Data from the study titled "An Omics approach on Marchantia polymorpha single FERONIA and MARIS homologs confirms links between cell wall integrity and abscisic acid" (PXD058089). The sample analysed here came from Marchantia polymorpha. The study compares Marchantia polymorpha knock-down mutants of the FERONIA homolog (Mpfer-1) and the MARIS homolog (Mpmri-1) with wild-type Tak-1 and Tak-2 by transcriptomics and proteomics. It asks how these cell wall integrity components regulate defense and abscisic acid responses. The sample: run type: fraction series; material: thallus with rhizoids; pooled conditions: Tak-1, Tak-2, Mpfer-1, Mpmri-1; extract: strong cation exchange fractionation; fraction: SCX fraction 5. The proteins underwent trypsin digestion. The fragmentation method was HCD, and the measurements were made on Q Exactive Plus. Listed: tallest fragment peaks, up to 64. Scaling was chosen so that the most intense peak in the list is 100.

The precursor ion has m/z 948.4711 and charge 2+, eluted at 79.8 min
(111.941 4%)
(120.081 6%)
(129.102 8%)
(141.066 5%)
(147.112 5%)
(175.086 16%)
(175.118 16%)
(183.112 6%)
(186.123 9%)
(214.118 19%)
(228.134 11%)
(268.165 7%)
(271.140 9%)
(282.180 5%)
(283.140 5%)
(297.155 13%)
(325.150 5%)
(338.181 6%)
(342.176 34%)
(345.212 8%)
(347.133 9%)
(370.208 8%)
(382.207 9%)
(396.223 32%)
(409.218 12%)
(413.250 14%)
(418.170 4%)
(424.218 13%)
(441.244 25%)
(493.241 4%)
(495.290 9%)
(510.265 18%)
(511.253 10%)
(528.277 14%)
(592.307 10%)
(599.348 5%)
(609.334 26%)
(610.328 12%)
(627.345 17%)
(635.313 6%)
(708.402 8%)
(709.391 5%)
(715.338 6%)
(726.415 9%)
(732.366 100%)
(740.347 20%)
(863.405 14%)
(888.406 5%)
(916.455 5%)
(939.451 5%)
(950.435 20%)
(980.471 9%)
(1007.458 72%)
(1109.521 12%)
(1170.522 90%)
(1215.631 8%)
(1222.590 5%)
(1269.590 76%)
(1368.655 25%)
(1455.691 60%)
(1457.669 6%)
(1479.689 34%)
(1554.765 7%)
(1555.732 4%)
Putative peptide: AGVNVSVVYGSMPPEAYR
Conf.: 99%
Lower-ranked matches: none
Formula: C84H130N22O26S
Theoretical neutral mass: 1894.9247 Da
Matched intensity: 73%
Bond coverage: 14 of 17
Taxon: Marchantia polymorpha
Precursor neutral mass: 1894.928 Da
Residues whose order the peaks leave open: A1-V3, P14-E15
Peak identities: 175.12 y1, 338.18 y2, 409.22 y3, 635.31 y5, 732.37 y6, 863.41 y7, 950.44 y8, 1007.46 y9, 1170.52 y10, 1269.59 y11, 1368.66 y12, 1455.69 y13, 1554.77 y14, 228.13 b3, 342.18 b4, 441.24 b5, 528.28 b6, 627.35 b7, 726.42 b8, 715.34 y6-NH3, 325.15 b4-NH3, 424.22 b5-NH3, 510.27 b6-H2O, 511.25 b6-NH3, 609.33 b7-H2O, 708.40 b8-H2O, 709.39 b8-NH3, 413.25 a5, 599.35 a7, 186.12 int VN-CO, 214.12 int VN, 271.14 int GVN, 370.21 int GVNV